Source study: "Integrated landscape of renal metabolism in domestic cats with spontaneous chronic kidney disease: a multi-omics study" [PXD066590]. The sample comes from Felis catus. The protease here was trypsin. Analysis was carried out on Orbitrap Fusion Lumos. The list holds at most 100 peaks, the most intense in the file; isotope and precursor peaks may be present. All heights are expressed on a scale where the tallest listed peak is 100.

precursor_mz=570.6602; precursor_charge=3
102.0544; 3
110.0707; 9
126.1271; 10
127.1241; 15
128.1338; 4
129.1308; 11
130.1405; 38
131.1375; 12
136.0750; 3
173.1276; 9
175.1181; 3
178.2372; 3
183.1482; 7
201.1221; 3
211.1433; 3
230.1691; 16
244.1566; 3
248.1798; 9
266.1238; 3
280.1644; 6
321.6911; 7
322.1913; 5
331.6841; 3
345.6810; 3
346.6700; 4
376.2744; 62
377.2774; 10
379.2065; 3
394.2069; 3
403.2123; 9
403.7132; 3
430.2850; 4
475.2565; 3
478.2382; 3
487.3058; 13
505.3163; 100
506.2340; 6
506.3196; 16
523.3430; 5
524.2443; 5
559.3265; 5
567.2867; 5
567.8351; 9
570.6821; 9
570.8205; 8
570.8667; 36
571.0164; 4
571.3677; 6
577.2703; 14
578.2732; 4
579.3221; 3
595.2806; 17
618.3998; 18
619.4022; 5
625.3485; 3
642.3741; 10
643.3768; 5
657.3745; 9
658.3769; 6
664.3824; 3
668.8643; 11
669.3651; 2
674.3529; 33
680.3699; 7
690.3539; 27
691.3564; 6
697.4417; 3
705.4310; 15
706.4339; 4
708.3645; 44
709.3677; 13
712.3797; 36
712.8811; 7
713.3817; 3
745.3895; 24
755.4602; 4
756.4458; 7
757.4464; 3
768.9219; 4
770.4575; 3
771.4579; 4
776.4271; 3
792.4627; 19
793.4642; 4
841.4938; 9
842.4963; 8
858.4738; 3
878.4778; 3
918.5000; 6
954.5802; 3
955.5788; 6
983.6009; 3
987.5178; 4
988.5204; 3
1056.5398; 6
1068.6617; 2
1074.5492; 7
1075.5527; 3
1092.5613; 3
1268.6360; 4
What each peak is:
505.3163 y2+
376.2744 y1+
708.3645 b7+
130.1405 reporter
690.3539 b7-H2O+
792.4627 y5+
618.3998 y3+
595.2806 b6+
506.3196 y2+ 13C
230.1691 tag ion
705.4310 y4+
127.1241 reporter
577.2703 b6-H2O+
709.3677 b7+ 13C
487.3058 y2-H2O+
131.1375 reporter
129.1308 reporter
126.1271 reporter
377.2774 y1+ 13C
173.1276 int. SL-CO
110.0707 H immonium
403.2123 b8++
680.3699 a7+
183.1482 int. LP-CO
1074.5492 b11-H2O+
918.5000 b9+
506.2340 b5-H2O+
691.3564 b7-H2O+ 13C
567.2867 a6+
619.4022 y3+ 13C
524.2443 b5+
128.1338 reporter
987.5178 b10-H2O+
793.4642 y5+ 13C
706.4339 y4+ 13C
578.2732 b6-H2O+ 13C
201.1221 int. SL
244.1566 y2-H2O++
403.7132 b8++ 13C
394.2069 b8-H2O++
211.1433 int. LP
102.0544 a1+
1092.5613 b11+
1075.5527 b11-H2O+ 13C
988.5204 b10-H2O+ 13C
379.2065 int. LGHA
345.6810 b7-H2O++
266.1238 int. GHA
Proposed sequence: ESLGHALPLSSLEK[TMT6plex]
Confidence: almost certain
Modifications: a TMT 6/10/11-plex tag on K14
Elemental formula: C73[13C]4H129N18[15N]O24
Monoisotopic mass: 1708.9562 Da
Precursor error: +1.5 ppm
Explained intensity: 62%
Cleavages seen: 9 of 13
From protein: Long-chain-fatty-acid--CoA ligase ACSBG1 (ACSBG1, A0ABI7Z3X1)
Organism: Felis catus
Order not fixed by the main ion series: E1-H5